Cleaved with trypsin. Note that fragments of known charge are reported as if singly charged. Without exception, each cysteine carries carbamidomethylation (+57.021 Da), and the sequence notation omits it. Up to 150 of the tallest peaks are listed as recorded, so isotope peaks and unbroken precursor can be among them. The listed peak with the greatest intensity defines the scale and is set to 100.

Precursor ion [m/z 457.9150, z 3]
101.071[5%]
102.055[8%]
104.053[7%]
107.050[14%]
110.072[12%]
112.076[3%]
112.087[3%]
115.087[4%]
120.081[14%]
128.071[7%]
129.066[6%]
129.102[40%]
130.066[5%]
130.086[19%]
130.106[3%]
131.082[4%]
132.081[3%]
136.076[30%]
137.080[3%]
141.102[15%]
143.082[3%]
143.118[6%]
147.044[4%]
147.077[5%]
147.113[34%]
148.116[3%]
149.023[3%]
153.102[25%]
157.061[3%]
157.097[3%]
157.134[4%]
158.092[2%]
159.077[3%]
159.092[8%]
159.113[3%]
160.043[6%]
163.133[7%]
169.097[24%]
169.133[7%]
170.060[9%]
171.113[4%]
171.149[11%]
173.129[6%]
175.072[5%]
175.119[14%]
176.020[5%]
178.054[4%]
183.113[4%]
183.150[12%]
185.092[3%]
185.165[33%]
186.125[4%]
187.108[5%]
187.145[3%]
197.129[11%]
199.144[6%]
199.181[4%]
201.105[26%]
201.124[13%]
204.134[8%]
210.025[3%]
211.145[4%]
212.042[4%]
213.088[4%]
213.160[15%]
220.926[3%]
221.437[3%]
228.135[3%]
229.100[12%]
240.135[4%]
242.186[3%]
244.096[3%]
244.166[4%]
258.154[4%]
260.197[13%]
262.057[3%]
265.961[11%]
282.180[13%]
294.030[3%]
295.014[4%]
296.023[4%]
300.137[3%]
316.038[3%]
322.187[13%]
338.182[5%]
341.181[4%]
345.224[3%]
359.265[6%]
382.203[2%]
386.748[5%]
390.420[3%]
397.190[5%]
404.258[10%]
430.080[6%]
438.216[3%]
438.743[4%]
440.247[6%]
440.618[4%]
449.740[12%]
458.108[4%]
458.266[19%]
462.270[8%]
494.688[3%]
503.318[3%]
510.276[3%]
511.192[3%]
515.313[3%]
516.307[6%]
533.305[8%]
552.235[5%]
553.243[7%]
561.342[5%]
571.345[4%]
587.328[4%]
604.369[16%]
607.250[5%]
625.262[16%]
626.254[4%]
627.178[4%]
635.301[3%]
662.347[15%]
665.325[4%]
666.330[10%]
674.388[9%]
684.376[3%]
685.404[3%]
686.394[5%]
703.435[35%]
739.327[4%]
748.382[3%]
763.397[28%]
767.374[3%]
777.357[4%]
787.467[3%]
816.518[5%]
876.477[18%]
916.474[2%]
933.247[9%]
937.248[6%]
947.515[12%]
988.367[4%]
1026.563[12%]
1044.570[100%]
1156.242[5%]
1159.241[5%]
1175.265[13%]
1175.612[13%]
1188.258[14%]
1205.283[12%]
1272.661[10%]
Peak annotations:
102.055 imm(E)
104.053 imm(M)
112.087 imm(R-NH3)
129.102 y1-H2O
130.086 y1-NH3
130.106 y1-H2O isotope
147.113 y1
148.116 y1 isotope
169.133 a2
197.129 b2
258.154 y4-H2O^2+
282.180 int(PAL)
300.137 int(MPA)
382.203 y6^2+
397.190 int(PMPA)
404.258 y3
438.743 y7^2+
510.276 int(PMPAL)
533.305 y4
662.347 y5
763.397 y6
876.477 y7
947.515 y8
1026.563 y9-H2O
1044.570 y9
1272.661 y11
Top hit: VPMPALTEETRK
Probability correct: 99%
Mods: none
Measured neutral mass: 1370.723 Da
Stretches of unproven order: T10-R11